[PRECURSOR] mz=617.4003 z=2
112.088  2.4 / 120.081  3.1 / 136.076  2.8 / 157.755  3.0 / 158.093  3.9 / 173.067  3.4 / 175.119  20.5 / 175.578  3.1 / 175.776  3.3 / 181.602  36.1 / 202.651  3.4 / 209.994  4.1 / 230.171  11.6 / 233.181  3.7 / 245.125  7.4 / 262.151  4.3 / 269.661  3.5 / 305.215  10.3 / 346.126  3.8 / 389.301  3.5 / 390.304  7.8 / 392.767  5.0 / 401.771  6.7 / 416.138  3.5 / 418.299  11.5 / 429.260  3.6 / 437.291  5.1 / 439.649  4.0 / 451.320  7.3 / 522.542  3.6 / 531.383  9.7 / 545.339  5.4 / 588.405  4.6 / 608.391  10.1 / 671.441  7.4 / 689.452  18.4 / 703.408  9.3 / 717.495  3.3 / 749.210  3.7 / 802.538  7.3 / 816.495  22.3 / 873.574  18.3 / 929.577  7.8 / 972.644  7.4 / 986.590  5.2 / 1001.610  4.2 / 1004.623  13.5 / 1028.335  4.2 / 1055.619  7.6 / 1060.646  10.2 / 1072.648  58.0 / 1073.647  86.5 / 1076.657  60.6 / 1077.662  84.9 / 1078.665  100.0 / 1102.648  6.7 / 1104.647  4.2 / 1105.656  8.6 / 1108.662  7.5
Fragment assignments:
y1 +R: 175.119
y2 +S: 262.151
y5 +LAV: 545.339
y7 +GT: 703.408
y8 +L: 816.495
b1 +[+304.2071]-L: 418.299
b2 +L: 531.383
b3 +G: 588.405
b4 +T: 689.452
b5 +L: 802.538
b6 +A: 873.574
b7 +V: 972.644
y1-NH3: 158.093
y2-NH3: 245.125
b4-H2O: 671.441
a1: 390.304
precursor-H2O++: 608.391
imm R-NH3: 112.088
cleaved tag: 305.215
Assignment: [+304.2071]-LLGTLAVSR
Certainty: good
Alternative assignments: none
PTMs: a TMTpro tag on the N-terminus | Chemical formula: C49[13C]7H101N13[15N]2O15 | Calculated mass: 1232.7777 Da | Explained intensity: 24% | Organism: Mus musculus | Precursor neutral mass: 1232.786 Da | Order not shown by the fragments: none

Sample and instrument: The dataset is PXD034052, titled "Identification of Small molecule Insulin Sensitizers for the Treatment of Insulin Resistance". The analysed material came from Mus musculus. Enzymatic digestion was performed using trypsin. Mass spectrometer Orbitrap Eclipse, fragmentation HCD.